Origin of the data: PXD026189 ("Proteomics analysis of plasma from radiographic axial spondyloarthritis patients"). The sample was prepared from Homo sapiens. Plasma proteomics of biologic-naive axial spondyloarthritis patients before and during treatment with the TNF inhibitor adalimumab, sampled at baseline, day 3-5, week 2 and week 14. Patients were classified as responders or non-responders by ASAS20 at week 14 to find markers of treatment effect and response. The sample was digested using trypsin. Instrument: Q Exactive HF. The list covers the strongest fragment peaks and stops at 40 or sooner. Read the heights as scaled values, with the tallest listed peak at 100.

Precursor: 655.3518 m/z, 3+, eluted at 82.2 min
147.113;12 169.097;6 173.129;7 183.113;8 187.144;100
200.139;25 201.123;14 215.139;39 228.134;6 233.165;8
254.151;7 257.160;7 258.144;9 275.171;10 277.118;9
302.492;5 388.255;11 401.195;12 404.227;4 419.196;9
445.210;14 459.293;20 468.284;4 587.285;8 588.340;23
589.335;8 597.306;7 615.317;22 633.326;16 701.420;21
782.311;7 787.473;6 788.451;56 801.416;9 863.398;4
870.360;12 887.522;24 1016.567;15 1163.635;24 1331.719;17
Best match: TILGTM[Oxidation]PAFEVSLQ[Deamidated]ALQK (prob. 99%)
Molecular formula: C88H146N20O28S
Calculated monoisotopic mass: 1963.0336 Da
Share of listed intensity explained: 81%
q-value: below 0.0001
From protein: Apolipoprotein B-100 (APOB, P04114)
Residues: 2592-2609
Organism: Homo sapiens
Precursor neutral mass: 1963.034 Da
Peaks accounted for:
ion	m/z
a2	187.144
y7	788.451
b2	215.139
y8	887.522
y10	1163.635
y5	588.340
b6-H2O	615.317
y6	701.420
y4	459.293
y12	1331.719
b6	633.326
y9	1016.567
int. PAFE	445.210
int. SL	201.123
y1	147.113
y3	388.255
y2	275.171
y2-NH3	258.144
int. FE	277.118
b8	801.416
int. LGTM[Oxidation]	419.196
int. SL-H2O	183.113
y2-H2O	257.160
int. SL-CO	173.129
int. PA	169.097
b5-H2O	468.284